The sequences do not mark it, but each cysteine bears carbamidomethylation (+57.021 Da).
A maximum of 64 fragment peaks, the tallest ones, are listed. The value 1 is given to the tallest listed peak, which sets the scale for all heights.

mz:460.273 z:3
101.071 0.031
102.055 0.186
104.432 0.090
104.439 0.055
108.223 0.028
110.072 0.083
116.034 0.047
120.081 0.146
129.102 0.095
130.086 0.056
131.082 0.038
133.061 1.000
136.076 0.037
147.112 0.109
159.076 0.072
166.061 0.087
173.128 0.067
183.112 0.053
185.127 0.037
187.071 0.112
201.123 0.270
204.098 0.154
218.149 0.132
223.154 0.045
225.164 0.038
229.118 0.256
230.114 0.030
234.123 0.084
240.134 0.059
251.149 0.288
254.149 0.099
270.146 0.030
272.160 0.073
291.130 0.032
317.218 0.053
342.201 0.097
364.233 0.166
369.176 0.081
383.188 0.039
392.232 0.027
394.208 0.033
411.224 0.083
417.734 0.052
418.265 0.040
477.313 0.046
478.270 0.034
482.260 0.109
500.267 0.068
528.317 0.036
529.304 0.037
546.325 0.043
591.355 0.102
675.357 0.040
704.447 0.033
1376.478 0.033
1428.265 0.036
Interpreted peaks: 147.112: y1+ | 218.149: y2+ | 317.218: y3+ | 418.265: y4+ | 546.325: y5+ | 675.357: y6+ | 251.149: b2+ | 364.233: b3+ | 477.313: b4+ | 591.355: b5+ | 704.447: b6+ | 129.102: y1-H2O+ | 130.086: y1-NH3+ | 201.123: y2-NH3+ | 528.317: y5-H2O+ | 529.304: y5-NH3+ | 223.154: a2+ | 254.149: internal TVA-H2O | 272.160: internal TVA | 101.071: Imm-Q | 102.055: Imm-E | 110.072: Imm-H
What it could be:
1. IHIINLEQTVAK: secure, 99%
Elemental formula: C62H107N17O18
Theoretical neutral mass: 1377.7980 Da
Matched intensity: 39%
Bond coverage: 10 of 11
Source protein: Small ribosomal subunit protein uS2 (rpsB, Q7WJ94)

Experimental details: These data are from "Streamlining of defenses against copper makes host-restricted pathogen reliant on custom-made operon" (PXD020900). Sample from Bordetella bronchiseptica. Sample conditions: material: cells; medium: Stainer-Scholte medium. Digestion protease: trypsin. The peptides were measured on Q Exactive.